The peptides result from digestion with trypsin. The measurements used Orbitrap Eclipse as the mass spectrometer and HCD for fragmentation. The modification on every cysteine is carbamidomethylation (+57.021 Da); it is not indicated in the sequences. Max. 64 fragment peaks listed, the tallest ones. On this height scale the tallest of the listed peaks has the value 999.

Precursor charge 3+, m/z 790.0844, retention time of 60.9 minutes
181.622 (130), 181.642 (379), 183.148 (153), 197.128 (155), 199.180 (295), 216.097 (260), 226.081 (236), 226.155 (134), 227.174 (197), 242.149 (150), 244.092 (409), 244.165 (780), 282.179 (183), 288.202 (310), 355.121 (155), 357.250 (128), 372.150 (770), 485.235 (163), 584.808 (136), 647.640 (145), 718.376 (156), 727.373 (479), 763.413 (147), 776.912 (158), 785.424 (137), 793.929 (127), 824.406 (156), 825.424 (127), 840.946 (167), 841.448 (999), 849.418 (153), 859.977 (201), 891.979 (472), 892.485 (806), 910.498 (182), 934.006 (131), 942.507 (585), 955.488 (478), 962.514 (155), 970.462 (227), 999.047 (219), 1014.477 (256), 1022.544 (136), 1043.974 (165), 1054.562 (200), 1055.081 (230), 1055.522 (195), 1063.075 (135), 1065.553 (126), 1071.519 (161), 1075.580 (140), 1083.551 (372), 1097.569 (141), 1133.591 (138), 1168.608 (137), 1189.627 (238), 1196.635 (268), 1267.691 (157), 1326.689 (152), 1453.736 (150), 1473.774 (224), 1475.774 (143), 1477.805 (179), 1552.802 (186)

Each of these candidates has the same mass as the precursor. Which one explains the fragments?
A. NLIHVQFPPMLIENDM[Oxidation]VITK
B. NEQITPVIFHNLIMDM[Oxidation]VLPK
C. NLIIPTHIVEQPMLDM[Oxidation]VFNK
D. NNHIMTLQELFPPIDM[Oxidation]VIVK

B, i.e. NEQITPVIFHNLIMDM[Oxidation]VLPK.

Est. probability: 95%
Marked peaks: 216.097 a(2); 226.081 b(2)-H2O; 226.155 y(2)-H2O; 244.092 b(2); 244.165 y(2); 355.121 b(3)-NH3; 357.250 y(3); 372.150 b(3); 485.235 b(4); 718.376 y(6); 785.424 y(7)-CH4SO; 793.929 y(13)++; 849.418 y(7); 891.979 y(15)++; 892.485 y(15)++ iso1; 934.006 y(16)-NH3++; 942.507 y(16)++; 962.514 y(8); 999.047 y(17)++; 1054.562 y(18)-NH3++; 1063.075 y(18)++; 1075.580 y(9); 1189.627 y(10); 1326.689 y(11); 1473.774 y(12)